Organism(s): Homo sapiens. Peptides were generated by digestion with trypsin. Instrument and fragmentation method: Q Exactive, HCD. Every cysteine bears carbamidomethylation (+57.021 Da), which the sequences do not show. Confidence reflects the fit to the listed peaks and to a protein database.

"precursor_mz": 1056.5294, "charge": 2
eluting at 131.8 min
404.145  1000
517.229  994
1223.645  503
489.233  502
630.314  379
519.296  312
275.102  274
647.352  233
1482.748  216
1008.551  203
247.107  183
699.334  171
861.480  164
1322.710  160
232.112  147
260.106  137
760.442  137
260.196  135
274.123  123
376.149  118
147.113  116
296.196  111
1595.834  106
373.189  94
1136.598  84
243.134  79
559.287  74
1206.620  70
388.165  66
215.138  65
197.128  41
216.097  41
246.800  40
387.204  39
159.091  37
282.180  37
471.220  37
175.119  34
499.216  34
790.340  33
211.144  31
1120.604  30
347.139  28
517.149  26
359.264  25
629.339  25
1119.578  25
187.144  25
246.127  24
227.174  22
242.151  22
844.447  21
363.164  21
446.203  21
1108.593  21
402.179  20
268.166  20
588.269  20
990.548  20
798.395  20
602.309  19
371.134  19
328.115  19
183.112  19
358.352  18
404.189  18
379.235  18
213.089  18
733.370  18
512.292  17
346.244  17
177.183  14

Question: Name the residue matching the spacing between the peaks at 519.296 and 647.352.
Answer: Observed 128.056, residue mass 128.059, matched to glutamine (Q).

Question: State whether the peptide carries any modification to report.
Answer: Yes, the peptide is modified: cyclisation to pyroglutamate on the N-terminus.

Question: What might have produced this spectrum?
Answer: [Gln->pyro-Glu]-QYEILCVSQFTLQCVLK (confidence 0.99)

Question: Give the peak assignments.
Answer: y1 (147.11) | internal TL-CO (187.14) | internal TL-H2O (197.13) | internal TL (215.14) | internal SQ (216.10) | internal IL (227.17) | internal CV-CO (232.11) | internal LQ (242.15) | internal EI (243.13) | internal LC-CO (246.13) | a2 (247.11) | internal CV (260.11) | y2 (260.20) | internal LC (274.12) | b2 (275.10) | internal CVS (347.14) | y3 (359.26) | internal SQF (363.16) | internal LCV (373.19) | a3 (376.15) | internal ILC (387.20) | internal QCV (388.17) | internal LQC (402.18) | b3 (404.15) | a4 (489.23) | b4-H2O (499.22) | b4 (517.23) | y4 (519.30) | b5 (630.31) | y5 (647.35) | y12-NH3²⁺ (733.37) | y6 (760.44) | b6 (790.34) | y7-NH3 (844.45) | y7 (861.48) | y8-H2O (990.55) | y8 (1008.55) | y9-NH3 (1119.58) | y9 (1136.60) | y10-NH3 (1206.62) | y10 (1223.65) | y11 (1322.71) | y12 (1482.75) | y13 (1595.83)